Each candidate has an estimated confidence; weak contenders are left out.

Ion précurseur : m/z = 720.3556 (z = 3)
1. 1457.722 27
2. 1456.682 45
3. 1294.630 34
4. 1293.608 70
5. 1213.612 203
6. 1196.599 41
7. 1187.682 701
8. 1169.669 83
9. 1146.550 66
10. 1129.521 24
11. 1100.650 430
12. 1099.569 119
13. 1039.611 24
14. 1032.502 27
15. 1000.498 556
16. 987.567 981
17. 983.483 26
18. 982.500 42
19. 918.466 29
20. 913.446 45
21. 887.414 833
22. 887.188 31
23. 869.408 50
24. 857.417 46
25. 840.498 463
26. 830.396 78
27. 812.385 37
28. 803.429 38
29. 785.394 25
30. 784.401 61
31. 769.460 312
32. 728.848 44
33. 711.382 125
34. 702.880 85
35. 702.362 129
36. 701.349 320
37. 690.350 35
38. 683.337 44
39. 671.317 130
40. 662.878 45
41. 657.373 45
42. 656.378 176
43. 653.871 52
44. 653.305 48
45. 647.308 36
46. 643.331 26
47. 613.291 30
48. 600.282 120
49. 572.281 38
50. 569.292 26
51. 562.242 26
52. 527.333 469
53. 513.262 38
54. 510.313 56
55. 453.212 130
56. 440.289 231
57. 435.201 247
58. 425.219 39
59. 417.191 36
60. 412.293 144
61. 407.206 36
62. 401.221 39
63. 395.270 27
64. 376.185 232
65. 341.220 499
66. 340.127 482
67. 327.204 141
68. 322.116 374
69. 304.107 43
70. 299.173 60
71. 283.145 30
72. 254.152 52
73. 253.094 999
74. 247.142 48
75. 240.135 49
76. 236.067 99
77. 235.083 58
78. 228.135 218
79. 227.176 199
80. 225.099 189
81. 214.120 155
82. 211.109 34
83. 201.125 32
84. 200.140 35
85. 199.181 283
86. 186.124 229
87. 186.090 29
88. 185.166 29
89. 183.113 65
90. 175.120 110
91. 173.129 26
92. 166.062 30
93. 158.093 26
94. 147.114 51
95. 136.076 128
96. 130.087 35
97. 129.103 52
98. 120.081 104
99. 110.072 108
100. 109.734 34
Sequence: LNAFGSIYFNNDLKDGNEK
ID confidence: fairly confident
PTMs: none
Monoisotopic mass: 2158.0331 Da
Precursor mass error: +5.5 ppm
Backbone bonds with an ion: 13 of 18
From protein: Altered inheritance of mitochondria protein 9, mitochondrial (AIM9, P40053)
Fragment matches:
147.114: y_1 +K
562.242: y_5
690.350: y_6 +K
803.429: y_7 +L
918.466: y_8 +D
1032.502: y_9 +N
1146.550: y_10 +N
1293.608: y_11 +F
647.308: y_11²⁺
1456.682: y_12 +Y
728.848: y_12²⁺
785.394: y_13²⁺ +I
857.417: y_15²⁺ +GS
228.135: b_2 +LN
299.173: b_3 +A
129.103: y_1-H2O
130.087: y_1-NH3
1129.521: y_10-NH3
211.109: b_2-NH3
572.281: b_6-H2O
200.140: a_2
120.081: imm. F
136.076: imm. Y
Apparently also in the isolation window: DHSIFALEPGVVR (2+, m/z 720.39): y_1 175.120, b_2 253.094, b_3 340.127, b_4 453.212, y_5 527.333, b_5 600.282, y_6 656.378, b_6 671.317, y_7 769.460, b_7 784.401, y_8 840.498, b_8 913.446, y_9 987.567, y_10 1100.650, y_11 1187.682

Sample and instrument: Taxon: Saccharomyces cerevisiae. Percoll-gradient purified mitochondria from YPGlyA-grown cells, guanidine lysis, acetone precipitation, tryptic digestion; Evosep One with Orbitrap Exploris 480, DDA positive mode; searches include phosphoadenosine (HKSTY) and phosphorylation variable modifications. The digestion used trypsin. Precursors were fragmented using HCD.